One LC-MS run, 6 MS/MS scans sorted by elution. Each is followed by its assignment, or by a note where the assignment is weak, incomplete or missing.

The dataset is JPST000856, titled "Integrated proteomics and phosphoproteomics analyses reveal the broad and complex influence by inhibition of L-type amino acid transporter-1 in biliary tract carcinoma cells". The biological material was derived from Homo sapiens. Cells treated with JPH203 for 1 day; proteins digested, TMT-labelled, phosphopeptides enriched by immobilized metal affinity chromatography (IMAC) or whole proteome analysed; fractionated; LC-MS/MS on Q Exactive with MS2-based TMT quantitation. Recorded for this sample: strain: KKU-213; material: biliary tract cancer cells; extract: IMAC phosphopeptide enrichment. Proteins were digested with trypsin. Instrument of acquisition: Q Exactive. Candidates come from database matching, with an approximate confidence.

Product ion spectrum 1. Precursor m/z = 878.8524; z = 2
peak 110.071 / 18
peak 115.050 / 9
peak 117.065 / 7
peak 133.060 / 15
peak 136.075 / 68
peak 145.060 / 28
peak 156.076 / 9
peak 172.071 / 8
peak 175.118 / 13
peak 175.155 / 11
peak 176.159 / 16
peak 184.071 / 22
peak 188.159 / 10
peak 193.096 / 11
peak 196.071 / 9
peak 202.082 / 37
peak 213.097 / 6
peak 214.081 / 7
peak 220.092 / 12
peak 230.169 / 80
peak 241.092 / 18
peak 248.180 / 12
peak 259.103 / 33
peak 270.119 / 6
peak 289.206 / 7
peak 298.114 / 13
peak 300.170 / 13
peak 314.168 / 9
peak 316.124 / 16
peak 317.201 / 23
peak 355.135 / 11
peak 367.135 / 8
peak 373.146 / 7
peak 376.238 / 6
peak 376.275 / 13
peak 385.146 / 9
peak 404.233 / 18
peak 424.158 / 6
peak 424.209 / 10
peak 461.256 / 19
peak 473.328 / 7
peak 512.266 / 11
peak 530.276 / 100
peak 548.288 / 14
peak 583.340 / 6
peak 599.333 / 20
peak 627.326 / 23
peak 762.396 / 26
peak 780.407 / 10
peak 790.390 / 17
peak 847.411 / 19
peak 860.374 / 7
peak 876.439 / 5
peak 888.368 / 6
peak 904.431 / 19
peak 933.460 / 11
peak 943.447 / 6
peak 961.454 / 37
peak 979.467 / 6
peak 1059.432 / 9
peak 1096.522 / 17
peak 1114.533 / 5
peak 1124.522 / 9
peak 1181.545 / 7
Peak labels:
y2-H2O	115.050
int. SG-CO	117.065
y2	133.060
imm Y	136.075
int. SG	145.060
int. GGG	172.071
y3-H2O	202.082
y3	220.092
tag ion	230.169
y4-H2O	259.103
a1	289.206
y5-H2O	316.124
b1	317.201
y6-H2O	373.146
a2	376.238
b2	404.233
b3	461.256
b4-H3PO4	530.276
b5-H3PO4	627.326
b6-H3PO4	790.390
b7-H3PO4	847.411
a6	860.374
b6	888.368
b8-H3PO4	904.431
b9-H3PO4	961.454
b9	1059.432
b10-H3PO4	1124.522
b11-H3PO4	1181.545
What it could be:
1. (tmt)-SSGS(ph)PYGGGYGSGGGSGG - probable
PTMs: a TMT 6/10/11-plex tag on the N-terminus and phosphorylation on S4 | Calculated monoisotopic mass: 1755.6940 Da | Bonds covered: 7 of 17 | Protein: Heterogeneous nuclear ribonucleoprotein A3 (HNRNPA3, P51991) | Location: 355-372 | Organism: Homo sapiens

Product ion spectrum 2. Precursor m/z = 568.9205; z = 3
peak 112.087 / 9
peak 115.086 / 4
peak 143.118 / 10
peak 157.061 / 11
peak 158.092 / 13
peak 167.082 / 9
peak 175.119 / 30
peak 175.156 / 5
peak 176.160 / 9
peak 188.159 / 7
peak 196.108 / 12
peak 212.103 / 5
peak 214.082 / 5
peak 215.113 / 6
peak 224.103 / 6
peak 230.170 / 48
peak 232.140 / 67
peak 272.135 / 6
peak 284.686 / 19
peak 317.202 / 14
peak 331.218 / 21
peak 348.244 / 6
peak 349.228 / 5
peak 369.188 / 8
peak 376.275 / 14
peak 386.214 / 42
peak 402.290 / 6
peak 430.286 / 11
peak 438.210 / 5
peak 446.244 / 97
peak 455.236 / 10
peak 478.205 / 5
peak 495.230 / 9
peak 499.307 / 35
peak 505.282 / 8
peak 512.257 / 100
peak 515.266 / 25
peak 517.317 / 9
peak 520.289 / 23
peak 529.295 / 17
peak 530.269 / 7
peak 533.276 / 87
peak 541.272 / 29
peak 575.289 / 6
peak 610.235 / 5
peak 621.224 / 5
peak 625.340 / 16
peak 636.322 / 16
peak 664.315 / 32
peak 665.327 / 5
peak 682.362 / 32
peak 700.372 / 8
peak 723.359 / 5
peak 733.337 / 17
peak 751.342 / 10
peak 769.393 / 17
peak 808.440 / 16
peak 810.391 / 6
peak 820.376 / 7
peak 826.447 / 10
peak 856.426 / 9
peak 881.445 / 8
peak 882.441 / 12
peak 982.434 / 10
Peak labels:
imm R-NH3	112.087
y1-NH3	158.092
y1	175.119
int. PN	212.103
tag ion	230.170
y2-NH3	272.135
b1	331.218
y3-NH3	369.188
y3	386.214
b2	446.244
y4-H2O	455.236
y5-H2O	512.257
b3-H3PO4	515.266
y5	530.269
y6-H2O	625.340
y7-H2O	682.362
y7	700.372
b5-H3PO4	733.337
y8-H2O	769.393
b6-H3PO4	820.376
y9-H2O	856.426
What it could be:
1. (tmt)-TN(deam)S(ph)MSSSGLGSPNR - possible
2. (tmt)-TNSMSSSGLGS(ph)PNR picked at isotope +1 - unlikely

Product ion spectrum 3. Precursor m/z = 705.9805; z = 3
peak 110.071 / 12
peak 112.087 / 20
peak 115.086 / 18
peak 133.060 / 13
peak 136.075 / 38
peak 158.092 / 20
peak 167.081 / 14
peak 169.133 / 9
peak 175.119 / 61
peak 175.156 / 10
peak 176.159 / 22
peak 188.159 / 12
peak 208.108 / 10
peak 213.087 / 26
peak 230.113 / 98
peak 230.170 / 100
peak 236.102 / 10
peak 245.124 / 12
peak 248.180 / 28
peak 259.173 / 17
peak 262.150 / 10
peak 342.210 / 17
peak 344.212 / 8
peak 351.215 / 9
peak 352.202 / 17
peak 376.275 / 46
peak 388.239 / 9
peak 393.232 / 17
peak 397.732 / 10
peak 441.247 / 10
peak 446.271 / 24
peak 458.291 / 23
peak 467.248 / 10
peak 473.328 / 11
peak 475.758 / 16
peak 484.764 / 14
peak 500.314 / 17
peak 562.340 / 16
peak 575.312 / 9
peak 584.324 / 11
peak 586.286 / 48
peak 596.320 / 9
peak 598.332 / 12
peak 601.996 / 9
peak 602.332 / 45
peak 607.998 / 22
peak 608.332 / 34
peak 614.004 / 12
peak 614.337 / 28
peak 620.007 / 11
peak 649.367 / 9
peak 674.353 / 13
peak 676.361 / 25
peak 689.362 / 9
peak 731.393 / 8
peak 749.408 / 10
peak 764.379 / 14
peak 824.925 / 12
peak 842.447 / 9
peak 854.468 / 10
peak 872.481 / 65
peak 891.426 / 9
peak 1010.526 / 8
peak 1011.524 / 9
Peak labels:
imm R-NH3	112.087
y1-NH3	158.092
y1	175.119
tag ion	230.170
y2-NH3	245.124
y2	262.150
b2	344.212
y4	446.271
b3	500.314
y5	575.312
y6	676.361
y8-H2O	854.468
y8	872.481
What it could be:
1. (tmt)-GGRS(ph)RSS(ph)S(ph)PVTELASR - unlikely
2. (tmt)-GGRSRS(ph)S(ph)S(ph)PVTELASR - unlikely
3. (tmt)-GGRS(ph)RS(ph)SS(ph)PVTELASR - unlikely
The peaks do not settle the modification site.
Protein: Serine/arginine repetitive matrix protein 2 (SRRM2, Q9UQ35) | Location: 1096-1111 | Organism: Homo sapiens

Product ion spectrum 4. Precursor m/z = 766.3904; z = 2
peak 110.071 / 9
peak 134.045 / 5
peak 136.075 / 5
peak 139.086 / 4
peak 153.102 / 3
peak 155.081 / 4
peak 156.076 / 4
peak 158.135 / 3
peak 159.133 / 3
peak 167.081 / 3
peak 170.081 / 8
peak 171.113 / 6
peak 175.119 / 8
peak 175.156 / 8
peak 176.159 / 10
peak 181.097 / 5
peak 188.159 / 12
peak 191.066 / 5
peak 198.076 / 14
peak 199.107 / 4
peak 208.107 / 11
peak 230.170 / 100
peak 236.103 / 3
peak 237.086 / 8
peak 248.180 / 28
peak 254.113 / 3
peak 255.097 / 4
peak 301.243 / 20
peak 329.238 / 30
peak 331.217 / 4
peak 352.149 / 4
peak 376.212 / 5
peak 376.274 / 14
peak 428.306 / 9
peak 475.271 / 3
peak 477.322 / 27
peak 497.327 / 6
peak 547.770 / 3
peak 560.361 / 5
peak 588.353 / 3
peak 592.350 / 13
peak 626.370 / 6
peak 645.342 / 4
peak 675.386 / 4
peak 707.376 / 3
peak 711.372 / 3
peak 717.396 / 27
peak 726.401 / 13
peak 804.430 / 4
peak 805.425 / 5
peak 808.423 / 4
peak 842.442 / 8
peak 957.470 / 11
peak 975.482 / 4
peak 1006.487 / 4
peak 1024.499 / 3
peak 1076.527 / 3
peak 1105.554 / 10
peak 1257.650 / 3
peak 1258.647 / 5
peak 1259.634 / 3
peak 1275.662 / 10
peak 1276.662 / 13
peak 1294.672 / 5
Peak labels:
tag ion	230.170
a1	301.243
b1	329.238
y1	376.274
b2	428.306
y2	477.322
b3-H2O	497.327
y3	592.350
b4-H2O	626.370
y4	707.376
parent-H3PO4++	717.396
b6-H3PO4	842.442
b7-H3PO4	957.470
y7-H3PO4	1006.487
y8-H3PO4	1105.554
What it could be:
1. (tmt)-VVSET(ph)N(deam)DTK(tmt) - likely

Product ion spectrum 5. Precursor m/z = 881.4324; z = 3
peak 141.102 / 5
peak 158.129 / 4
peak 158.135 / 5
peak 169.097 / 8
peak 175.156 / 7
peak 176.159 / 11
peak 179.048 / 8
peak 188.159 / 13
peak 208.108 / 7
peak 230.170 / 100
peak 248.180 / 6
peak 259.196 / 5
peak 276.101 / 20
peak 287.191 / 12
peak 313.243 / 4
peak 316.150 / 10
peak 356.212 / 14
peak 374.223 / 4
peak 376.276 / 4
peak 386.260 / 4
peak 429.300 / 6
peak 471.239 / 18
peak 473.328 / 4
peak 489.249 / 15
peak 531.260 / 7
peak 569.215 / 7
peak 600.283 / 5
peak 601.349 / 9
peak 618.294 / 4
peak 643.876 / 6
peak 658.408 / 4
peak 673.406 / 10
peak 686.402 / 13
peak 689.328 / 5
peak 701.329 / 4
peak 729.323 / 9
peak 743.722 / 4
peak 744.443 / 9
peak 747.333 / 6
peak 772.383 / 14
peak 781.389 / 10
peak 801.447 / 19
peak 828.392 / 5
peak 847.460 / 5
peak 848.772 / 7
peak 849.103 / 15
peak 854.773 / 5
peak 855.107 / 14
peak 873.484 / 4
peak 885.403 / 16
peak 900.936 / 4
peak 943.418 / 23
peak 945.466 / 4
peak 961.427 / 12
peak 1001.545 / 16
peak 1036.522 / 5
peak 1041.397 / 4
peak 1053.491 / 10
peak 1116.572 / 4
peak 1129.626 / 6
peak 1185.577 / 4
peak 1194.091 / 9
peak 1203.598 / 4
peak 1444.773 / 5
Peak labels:
tag ion	230.170
a1	259.196
b1	287.191
y3	316.150
b2-H3PO4	356.212
b3-H3PO4	471.239
b3	569.215
b4-H3PO4	600.283
int. DGK(tmt)A	601.349
y4	673.406
b5-H3PO4	729.323
y5	744.443
b11-H3PO4++	772.383
y12++	801.447
b6-H3PO4	828.392
parent-H3PO4+++	848.772
parent-H3PO4+++ isotope	849.103
y6	873.484
b13++	885.403
b14-H3PO4++	900.936
b7-H3PO4	943.418
y8	1001.545
b7	1041.397
y9	1116.572
b17-H2O++	1203.598
What it could be:
1. (tmt)-GS(ph)DEEVDGK(tmt)ADGAEAK(tmt)PAE - confident
PTMs: a TMT 6/10/11-plex tag on the N-terminus, phosphorylation on S2, a TMT 6/10/11-plex tag on K9 and a TMT 6/10/11-plex tag on K16 | Calculated monoisotopic mass: 2641.2729 Da | Bonds covered: 9 of 18 | Protein: Myosin-9 (MYH9, P35579) | Location: 1942-1960 | Organism: Homo sapiens

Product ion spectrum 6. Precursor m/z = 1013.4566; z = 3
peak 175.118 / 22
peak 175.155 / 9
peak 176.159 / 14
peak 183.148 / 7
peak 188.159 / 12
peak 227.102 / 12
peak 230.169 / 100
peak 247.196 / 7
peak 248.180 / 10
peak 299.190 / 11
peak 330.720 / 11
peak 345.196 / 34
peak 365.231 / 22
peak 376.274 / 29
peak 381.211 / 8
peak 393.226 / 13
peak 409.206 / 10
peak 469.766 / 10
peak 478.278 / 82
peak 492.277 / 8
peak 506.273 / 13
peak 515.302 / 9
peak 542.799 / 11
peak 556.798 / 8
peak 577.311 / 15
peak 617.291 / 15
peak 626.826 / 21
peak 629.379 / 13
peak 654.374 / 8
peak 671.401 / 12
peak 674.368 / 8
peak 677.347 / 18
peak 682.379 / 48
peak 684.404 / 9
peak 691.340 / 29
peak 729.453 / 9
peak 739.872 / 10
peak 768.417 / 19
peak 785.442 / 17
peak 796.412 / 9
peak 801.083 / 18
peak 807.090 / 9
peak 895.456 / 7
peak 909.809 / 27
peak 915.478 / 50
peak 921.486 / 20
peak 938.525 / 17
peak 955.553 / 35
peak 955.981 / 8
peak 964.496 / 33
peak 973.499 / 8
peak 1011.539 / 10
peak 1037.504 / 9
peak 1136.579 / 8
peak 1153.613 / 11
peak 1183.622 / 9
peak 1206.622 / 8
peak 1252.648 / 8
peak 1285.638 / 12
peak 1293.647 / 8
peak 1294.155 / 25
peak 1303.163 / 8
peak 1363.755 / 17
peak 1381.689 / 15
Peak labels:
tag ion	230.169
y3++	330.720
b1	345.196
y4-H3PO4++	365.231
y1	376.274
b5++	393.226
y6-H3PO4++	478.278
b7++	506.273
b3	515.302
y7-H3PO4++	542.799
b8++	556.798
b10-H3PO4++	626.826
b4-NH3	654.374
b4	671.401
b11-H3PO4++	691.340
y4-H3PO4	729.453
b12-H3PO4++	739.872
b5-NH3	768.417
b5	785.442
b13-H3PO4++	796.412
y6-H3PO4	955.553
b7	1011.539
b9	1183.622
b10-H3PO4	1252.648
b11-H3PO4	1381.689
What it could be:
1. (tmt)-DGLRNPETAS(ph)EPLS(ph)EPES(ph)QRK(tmt) - confident
PTMs: a TMT 6/10/11-plex tag on the N-terminus, phosphorylation on S10, phosphorylation on S14, phosphorylation on S18 and a TMT 6/10/11-plex tag on K21 | Calculated monoisotopic mass: 3037.3602 Da | Bonds covered: 9 of 20 | Protein: Mitoguardin 2 (MIGA2, Q7L4E1) | Location: 211-231 | Organism: Homo sapiens